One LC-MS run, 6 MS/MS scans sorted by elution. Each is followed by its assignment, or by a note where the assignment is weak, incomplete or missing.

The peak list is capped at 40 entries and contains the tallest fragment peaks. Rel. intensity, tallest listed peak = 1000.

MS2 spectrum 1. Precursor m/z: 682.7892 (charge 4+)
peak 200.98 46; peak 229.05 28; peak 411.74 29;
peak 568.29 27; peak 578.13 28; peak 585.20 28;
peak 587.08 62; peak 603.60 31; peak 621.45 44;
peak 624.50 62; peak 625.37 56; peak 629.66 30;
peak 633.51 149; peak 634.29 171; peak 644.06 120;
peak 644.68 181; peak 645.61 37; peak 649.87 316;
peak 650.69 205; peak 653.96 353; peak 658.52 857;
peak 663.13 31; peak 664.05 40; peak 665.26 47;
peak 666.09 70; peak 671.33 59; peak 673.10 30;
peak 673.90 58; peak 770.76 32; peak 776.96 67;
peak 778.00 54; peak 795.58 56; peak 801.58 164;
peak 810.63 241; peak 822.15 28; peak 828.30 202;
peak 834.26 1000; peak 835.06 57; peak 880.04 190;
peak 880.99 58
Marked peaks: -
Leading candidate: unknown

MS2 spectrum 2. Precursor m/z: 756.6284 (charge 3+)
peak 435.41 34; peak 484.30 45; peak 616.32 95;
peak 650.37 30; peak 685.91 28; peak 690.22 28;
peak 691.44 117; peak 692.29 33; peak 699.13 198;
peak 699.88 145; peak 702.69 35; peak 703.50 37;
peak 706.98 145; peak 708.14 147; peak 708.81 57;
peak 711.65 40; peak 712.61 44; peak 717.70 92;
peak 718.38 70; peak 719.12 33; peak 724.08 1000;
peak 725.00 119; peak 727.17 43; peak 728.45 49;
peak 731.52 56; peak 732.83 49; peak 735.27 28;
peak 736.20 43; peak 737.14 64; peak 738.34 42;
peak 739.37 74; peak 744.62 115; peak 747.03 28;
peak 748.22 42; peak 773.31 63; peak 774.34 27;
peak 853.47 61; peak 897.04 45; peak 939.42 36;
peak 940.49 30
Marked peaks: y6+ = 703.50 | y10++ = 616.32 | y12++ +PS(ph) = 748.22 | y15++ +SPI = 897.04 | b8+ = 773.31 | b10-H3PO4+ = 939.42 | prec-H3PO4+++ = 724.08 | b8+ isotope = 774.34
Leading candidate: M(ox)GPSSSPIPS(ph)PS(ph)PS(ph)PTDSKR - 60%; M(ox)GPSSSPIPS(ph)PS(ph)PSPTDS(ph)KR - 15%; M(ox)GPSSSPIPS(ph)PSPS(ph)PTDS(ph)KR - 5%
Too few site-determining ions to place the modification firmly.

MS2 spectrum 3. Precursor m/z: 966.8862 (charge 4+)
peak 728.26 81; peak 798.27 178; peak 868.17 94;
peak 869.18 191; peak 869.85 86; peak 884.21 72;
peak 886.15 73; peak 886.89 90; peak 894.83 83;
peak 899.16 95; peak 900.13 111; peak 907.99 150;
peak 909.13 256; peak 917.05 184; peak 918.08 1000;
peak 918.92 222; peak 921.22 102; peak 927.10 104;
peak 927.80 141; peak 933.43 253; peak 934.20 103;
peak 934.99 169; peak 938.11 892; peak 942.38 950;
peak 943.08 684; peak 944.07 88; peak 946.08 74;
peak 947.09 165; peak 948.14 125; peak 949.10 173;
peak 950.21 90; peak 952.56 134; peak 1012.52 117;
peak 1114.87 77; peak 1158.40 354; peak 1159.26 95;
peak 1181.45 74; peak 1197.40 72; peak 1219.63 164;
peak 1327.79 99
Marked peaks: y18++ = 1012.52 | y23+++ = 884.21 | y30+++ = 1158.40 | y31-H3PO4+++ = 1181.45 | b10-NH3+ = 1197.40 | b17-H3PO4++ = 949.10 | prec-H3PO4++++ = 942.38
Leading candidate: HSS(ph)PHQSEDEEEPRDGPLGEDSERYDEEEEAAK picked at isotope +1 - 20%; HS(ph)SPHQSEDEEEPRDGPLGEDSERYDEEEEAAK picked at isotope +1 - 5%
Too few site-determining ions to place the modification firmly.

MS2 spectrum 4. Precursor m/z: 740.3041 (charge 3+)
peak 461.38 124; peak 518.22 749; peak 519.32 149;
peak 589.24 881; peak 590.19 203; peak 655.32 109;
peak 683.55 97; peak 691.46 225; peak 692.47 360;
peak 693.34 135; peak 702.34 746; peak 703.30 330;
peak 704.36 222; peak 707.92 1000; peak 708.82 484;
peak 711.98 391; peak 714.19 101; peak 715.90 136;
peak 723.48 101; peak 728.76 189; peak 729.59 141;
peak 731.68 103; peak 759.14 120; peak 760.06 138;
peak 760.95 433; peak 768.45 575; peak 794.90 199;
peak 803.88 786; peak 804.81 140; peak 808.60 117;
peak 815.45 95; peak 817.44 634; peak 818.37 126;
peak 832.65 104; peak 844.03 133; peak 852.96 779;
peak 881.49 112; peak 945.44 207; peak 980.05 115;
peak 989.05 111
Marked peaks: -
Leading candidate: unknown

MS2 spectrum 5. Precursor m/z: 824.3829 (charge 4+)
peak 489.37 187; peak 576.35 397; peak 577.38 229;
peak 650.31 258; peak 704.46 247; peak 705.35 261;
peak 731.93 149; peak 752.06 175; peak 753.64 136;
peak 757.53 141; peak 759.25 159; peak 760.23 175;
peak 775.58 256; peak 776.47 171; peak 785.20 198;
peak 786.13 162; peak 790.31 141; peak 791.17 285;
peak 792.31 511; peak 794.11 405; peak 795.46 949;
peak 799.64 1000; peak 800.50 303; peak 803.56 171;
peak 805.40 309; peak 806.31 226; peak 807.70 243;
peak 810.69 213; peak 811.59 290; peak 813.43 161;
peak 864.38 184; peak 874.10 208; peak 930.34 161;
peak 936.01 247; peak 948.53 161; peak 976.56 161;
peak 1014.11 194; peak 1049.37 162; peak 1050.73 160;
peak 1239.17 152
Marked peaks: y5+ = 489.37 | y6+ +S = 576.35 | y7+ +Q = 704.46 | b24++ = 1239.17 | b7-H3PO4+ = 650.31 | b20-H3PO4++ = 976.56 | prec-H3PO4++++ = 799.64
Leading candidate: HSVTAAT(ph)PPPS(ph)PTSGESGDLLSNLLQSPSSAK picked at isotope +1 - 15%; HSVTAAT(ph)PPPSPTSGESGDLLS(ph)NLLQSPSSAK picked at isotope +1 - 10%; HSVTAATPPPS(ph)PTSGESGDLLS(ph)NLLQSPSSAK picked at isotope +1 - 10%; HS(ph)VTAATPPPS(ph)PTSGESGDLLSNLLQSPSSAK picked at isotope +1 - 5%
Too few site-determining ions to place the modification firmly.

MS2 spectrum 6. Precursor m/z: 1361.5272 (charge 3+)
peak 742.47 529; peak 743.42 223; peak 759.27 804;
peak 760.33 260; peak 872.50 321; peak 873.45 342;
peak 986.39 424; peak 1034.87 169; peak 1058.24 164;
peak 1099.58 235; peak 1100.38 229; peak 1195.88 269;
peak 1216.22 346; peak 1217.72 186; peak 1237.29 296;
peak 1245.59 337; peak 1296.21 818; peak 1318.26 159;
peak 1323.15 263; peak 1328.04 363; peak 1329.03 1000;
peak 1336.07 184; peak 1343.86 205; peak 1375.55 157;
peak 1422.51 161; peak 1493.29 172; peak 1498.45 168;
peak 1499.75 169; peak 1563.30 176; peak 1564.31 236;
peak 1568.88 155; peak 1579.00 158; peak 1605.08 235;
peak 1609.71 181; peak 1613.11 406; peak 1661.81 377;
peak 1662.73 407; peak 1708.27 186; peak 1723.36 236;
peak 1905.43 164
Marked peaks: y7+ = 759.27 | y8+ +L = 872.50 | y9+ +N = 986.39 | y10+ +L = 1099.58 | y14++ = 742.47 | y20++ = 1058.24 | b13+ = 1708.27 | b27++ = 1605.08 | b28++ +L = 1661.81 | y15+ or b28-H3PO4++ = 1613.11 | prec-H3PO4+++ = 1328.04 | y7+ isotope = 760.33
Leading candidate: DETEYEYS(ph)GS(ph)EEEEEENDSGEPSSILNLPGESTLR picked at isotope +2 - 15%; DET(ph)EYEYSGS(ph)EEEEEENDSGEPSSILNLPGESTLR picked at isotope +2 - 10%; DET(ph)EYEYS(ph)GSEEEEEENDSGEPSSILNLPGESTLR picked at isotope +2 - 10%; DETEYEYS(ph)GSEEEEEENDS(ph)GEPSSILNLPGESTLR picked at isotope +2 - 5%
Too few site-determining ions to place the modification firmly.

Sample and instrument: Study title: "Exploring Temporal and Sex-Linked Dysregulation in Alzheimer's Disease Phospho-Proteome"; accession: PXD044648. Derived from Mus musculus. Sample conditions: material: hippocampus; time: 9 months of age; extract: TiO2-enriched phosphopeptides. Digested with trypsin. Tandem mass spectra were obtained on LTQ Orbitrap Elite by means of CID fragmentation. Fragment masses are of low resolution, good to about 0.5 m/z.